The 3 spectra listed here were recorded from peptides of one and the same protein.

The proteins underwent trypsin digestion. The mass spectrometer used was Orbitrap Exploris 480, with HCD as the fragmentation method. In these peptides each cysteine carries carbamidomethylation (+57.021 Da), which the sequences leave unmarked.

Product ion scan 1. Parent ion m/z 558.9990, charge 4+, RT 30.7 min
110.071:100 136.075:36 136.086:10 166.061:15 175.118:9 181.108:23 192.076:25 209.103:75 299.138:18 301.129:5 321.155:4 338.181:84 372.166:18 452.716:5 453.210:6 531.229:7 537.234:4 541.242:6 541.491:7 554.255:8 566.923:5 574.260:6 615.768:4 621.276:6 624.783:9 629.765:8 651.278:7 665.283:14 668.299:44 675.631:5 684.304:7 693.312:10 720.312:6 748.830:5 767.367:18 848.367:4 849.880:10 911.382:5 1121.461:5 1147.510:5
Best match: AHYYGQQHTGGEHVNTDYR
Certainty: very strong, 99%
Peak annotations:
175.118	y1
338.181	y2
453.210	y3
554.255	y4
668.299	y5
767.367	y6
452.716	y7²⁺
1147.510	y10
574.260	y10²⁺
624.783	y11²⁺
693.312	y12²⁺
849.880	y15²⁺
566.923	y15³⁺
621.276	y16³⁺
675.631	y17³⁺
541.242	y18⁴⁺
209.103	b2
372.166	b3
720.312	b6
848.367	b7
665.283	b12²⁺
321.155	y2-NH3
537.234	y4-NH3
651.278	y5-NH3
684.304	y12-H2O²⁺
748.830	y13-NH3²⁺
181.108	a2
301.129	internal-HY
110.071	immonium H
136.075	immonium Y
541.491	y18⁴⁺+i

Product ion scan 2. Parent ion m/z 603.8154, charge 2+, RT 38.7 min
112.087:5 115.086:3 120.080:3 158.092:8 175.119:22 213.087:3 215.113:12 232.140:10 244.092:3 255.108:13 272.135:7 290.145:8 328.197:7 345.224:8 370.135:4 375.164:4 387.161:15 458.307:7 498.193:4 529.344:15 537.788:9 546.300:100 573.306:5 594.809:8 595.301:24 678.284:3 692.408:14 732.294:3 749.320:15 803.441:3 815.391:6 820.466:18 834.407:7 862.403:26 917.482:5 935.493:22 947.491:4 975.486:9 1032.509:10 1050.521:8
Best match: DRDQYAIIGR
Certainty: very strong, 99%
Peak annotations:
175.119	y1
232.140	y2
345.224	y3
458.307	y4
529.344	y5
692.408	y6
820.466	y7
935.493	y8
546.300	y9²⁺
272.135	b2
387.161	b3
678.284	b5
749.320	b6
375.164	b6²⁺
862.403	b7
975.486	b8
1032.509	b9
158.092	y1-NH3
215.113	y2-NH3
328.197	y3-NH3
803.441	y7-NH3
917.482	y8-H2O
537.788	y9-NH3²⁺
255.108	b2-NH3
370.135	b3-NH3
498.193	b4-NH3
732.294	b6-NH3
834.407	a7
947.491	a8
594.809	p-H2O²⁺
595.301	p-NH3²⁺
244.092	internal-DQ
112.087	immonium R-NH3

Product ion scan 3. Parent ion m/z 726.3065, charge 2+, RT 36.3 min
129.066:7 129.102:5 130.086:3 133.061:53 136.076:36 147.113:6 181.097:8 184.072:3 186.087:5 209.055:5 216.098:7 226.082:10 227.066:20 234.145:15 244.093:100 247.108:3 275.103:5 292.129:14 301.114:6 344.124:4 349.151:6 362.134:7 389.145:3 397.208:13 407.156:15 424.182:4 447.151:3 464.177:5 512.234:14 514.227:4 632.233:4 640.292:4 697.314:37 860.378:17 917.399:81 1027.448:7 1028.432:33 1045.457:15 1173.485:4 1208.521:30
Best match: DQYQGYGQDYSK
Certainty: very strong, 99%
Peak annotations:
147.113	y1
234.145	y2
397.208	y3
512.234	y4
640.292	y5
697.314	y6
860.378	y7
917.399	y8
1045.457	y9
1208.521	y10
244.093	b2
407.156	b3
129.102	y1-H2O
130.086	y1-NH3
1027.448	y9-H2O
1028.432	y9-NH3
514.227	y9-H2O²⁺
226.082	b2-H2O
227.066	b2-NH3
389.145	b3-H2O
216.098	a2
186.087	internal-QG
292.129	internal-QY
301.114	internal-GQD
349.151	internal-YQG
464.177	internal-YGQD
136.076	immonium Y

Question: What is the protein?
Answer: Oleosin (BnaA03g47170D, C3S7G3, Brassica napus).

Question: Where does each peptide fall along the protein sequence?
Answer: DRDQYAIIGR (23-32), DQYQGYGQDYSK (33-44), AHYYGQQHTGGEHVNTDYR (154-172).

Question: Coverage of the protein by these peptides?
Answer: Of 183 residues, they cover 41 (22%).